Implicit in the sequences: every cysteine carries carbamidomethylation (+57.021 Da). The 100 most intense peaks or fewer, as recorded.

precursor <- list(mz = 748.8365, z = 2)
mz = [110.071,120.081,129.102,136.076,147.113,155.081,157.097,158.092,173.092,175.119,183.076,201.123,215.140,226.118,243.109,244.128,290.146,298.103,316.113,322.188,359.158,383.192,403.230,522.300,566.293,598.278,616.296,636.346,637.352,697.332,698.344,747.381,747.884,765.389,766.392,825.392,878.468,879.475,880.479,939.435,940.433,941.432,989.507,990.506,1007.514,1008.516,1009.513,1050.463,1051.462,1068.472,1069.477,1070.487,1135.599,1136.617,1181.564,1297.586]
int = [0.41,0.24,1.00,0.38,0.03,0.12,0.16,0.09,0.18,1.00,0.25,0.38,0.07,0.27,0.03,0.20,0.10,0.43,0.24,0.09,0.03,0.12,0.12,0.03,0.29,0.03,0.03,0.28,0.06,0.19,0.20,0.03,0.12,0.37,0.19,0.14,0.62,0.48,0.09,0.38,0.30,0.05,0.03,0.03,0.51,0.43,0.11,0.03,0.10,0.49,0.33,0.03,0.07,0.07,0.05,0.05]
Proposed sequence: EADIENQMYLDR
Est. probability: 99%
Could also be: none in contention
Mods: none
Calculated monoisotopic mass: 1495.6613 Da
Precursor error: -1.9 ppm
Matched intensity: 42%
Bond coverage: 9 of 11
Observed mass: 1495.658 Da
Order not fixed by the main ion series: E1-D3
Fragment matches:
mz,ion
175.119,y1
290.146,y2
403.230,y3
566.293,y4
697.332,y5
825.392,y6
939.435,y7
1068.472,y8
1181.564,y9
316.113,b3
158.092,y1-NH3
1050.463,y8-H2O
183.076,b2-H2O
298.103,b3-H2O
173.092,a2
243.109,int(NQ)
136.076,imm(Y)
940.433,y7 13C
941.432,y7 13C2
1069.477,y8 13C
1070.487,y8 13C2
Probably co-isolated: VGSDKELENSLFR, charge 2, m/z 747.39; its peaks: b2 157.097, b3 244.128, y2 322.188, b4 359.158, y4 522.300, b6 616.296, y5 636.346, y6 765.389, y7 878.468, y8 1007.514

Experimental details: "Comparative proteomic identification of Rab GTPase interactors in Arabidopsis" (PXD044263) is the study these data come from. Species of origin: Arabidopsis thaliana. Conditions of this sample: strain: Col-0; material: roots; treatment: naphthyl acetic acid; dose: 5 µM; time: 3 days after treatment (17 days growth); medium: 0.3x Murashige and Skoog, 1% sucrose, liquid; extract: anti-GFP co-immunoprecipitation of crosslinked microsomes. Peptides were generated by digestion with trypsin. Instrument = Q Exactive.